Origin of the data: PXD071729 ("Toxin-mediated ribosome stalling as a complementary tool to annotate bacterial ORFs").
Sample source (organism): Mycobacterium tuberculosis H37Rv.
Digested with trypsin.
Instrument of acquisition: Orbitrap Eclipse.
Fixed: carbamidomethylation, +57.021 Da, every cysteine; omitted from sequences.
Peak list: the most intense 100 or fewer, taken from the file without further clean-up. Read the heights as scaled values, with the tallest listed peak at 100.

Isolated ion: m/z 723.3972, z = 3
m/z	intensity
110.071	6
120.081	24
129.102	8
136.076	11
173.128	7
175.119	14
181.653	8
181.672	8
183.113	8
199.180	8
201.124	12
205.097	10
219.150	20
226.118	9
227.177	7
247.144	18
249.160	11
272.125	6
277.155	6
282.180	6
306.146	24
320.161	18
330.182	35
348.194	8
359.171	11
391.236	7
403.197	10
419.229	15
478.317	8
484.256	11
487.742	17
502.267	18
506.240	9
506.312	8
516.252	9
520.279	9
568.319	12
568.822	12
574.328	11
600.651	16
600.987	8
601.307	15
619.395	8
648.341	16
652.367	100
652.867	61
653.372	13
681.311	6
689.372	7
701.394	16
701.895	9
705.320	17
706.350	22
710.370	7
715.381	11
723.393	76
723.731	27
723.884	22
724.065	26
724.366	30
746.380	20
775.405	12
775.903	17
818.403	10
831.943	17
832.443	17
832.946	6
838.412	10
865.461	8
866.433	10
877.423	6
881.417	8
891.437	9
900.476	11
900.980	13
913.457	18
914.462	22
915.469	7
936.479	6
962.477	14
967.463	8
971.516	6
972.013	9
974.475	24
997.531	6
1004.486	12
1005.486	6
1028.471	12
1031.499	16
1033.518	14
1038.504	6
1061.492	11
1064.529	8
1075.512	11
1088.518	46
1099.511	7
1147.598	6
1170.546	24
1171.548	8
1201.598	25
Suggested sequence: LIAAHLMDPAPQPSQLRPGR, 90%
PTMs: none | Elemental formula: C95H158N30O26S | Precursor mass error: +0.6 ppm | Share of listed intensity explained: 26% | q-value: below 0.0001 | Order not shown by the fragments: M7-D8, P9-A10, P11-G19
Identified fragments:
* 110.071 = imm H
* 175.119 = y1
* 199.180 = a2
* 227.177 = b2
* 478.317 = a5
* 506.312 = b5
* 568.319 = y10^2+
* 568.822 = y10^2+ isotope
* 619.395 = b6
* 652.367 = y12^2+
* 652.867 = y12^2+ isotope
* 653.372 = y12^2+ 2nd isotope
* 775.405 = y14^2+
* 775.903 = y14^2+ isotope
* 831.943 = y15^2+
* 832.443 = y15^2+ isotope
* 832.946 = y15^2+ 2nd isotope
* 865.461 = b8
* 900.476 = y16^2+
* 900.980 = y16^2+ isotope
* 971.516 = y18^2+
* 972.013 = y18^2+ isotope
* 997.531 = b19^2+
Probably mixed in: FVLGGPMGDAGLTGR [z=2] - b2 247.144, y8 746.380, y9 877.423, y10 974.475, y11 1031.499, y12 1088.518, y13 1201.598